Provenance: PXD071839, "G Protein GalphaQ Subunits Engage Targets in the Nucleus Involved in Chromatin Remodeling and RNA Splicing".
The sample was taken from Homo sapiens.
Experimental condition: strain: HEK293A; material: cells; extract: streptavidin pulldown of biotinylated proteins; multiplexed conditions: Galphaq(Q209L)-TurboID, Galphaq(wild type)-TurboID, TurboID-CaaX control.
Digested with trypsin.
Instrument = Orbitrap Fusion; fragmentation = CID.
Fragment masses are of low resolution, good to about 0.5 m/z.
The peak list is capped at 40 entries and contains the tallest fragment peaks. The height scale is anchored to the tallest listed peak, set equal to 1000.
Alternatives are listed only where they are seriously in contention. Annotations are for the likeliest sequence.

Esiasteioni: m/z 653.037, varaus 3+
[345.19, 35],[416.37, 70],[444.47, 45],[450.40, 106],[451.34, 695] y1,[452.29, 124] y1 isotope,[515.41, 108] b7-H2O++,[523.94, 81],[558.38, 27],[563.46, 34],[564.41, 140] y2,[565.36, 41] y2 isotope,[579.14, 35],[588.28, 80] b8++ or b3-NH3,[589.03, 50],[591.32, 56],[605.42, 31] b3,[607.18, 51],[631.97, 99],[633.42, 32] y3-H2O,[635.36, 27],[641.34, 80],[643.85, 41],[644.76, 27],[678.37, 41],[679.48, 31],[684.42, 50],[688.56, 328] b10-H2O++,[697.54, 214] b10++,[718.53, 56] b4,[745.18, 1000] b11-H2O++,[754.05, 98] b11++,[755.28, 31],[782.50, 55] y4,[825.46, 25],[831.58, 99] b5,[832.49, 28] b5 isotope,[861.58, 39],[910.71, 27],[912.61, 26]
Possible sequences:
- [+304.2071]-DANILSEQMSLK[+304.2071] (firm, 99%)
Modified residues: a TMTpro tag on the N-terminus and a TMTpro tag on K12; Elemental formula: C72[13C]14H147N17[15N]4O27S; Monoisotopic mass: 1956.0847 Da; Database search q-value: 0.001; Species: Homo sapiens; Measured neutral mass: 1956.089 Da; Order not shown by the fragments: D1-N3, S6-Q8, M9-S10